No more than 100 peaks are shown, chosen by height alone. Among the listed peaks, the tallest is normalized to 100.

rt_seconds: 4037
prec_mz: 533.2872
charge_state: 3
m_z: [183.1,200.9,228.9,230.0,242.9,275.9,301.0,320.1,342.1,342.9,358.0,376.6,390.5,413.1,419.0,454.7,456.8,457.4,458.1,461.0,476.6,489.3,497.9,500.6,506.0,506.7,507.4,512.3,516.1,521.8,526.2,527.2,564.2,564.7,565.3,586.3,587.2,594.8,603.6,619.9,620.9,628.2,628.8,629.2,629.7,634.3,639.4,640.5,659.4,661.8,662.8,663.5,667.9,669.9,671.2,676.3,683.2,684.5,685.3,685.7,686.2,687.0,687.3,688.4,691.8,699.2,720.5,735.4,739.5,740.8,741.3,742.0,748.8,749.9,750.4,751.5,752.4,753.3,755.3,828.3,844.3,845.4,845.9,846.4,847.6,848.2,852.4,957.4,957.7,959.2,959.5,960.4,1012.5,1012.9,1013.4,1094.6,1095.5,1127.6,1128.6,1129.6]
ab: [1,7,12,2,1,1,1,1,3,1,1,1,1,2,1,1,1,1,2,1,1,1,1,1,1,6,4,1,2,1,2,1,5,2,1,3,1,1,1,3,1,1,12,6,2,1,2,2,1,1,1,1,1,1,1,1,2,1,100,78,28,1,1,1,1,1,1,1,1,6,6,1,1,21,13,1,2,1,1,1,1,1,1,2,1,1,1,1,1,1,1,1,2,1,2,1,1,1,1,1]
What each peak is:
- 639.4: y5
- 506.7: y8 2+ +PYI
- 564.2: y9 2+ +D
- 628.8: y10 2+ +E
- 685.3: y11 2+ +L
- 749.9: y12 2+ +E
- 228.9: b2 +VE
- 586.3: b5 +LED
- 619.9: y10-H2O 2+
- 740.8: y12-H2O 2+
- 200.9: a2
- 587.2: b5 13C
Peptide: VELEDPYILIHEK
Confidence: 65%
Not ruled out: VELEDPYILLHEK 30%
Neutral mass: 1596.840 Da

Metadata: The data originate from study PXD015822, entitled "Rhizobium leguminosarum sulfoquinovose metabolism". Material from Rhizobium cf. leguminosarum was analysed. Sample conditions: material: whole cell lysate; treatment: sulfoquinovose. The digestion used trypsin. MS/MS on LTQ Orbitrap Elite, fragmentation by CID. The fragment scans are low resolution (about ±0.5 m/z).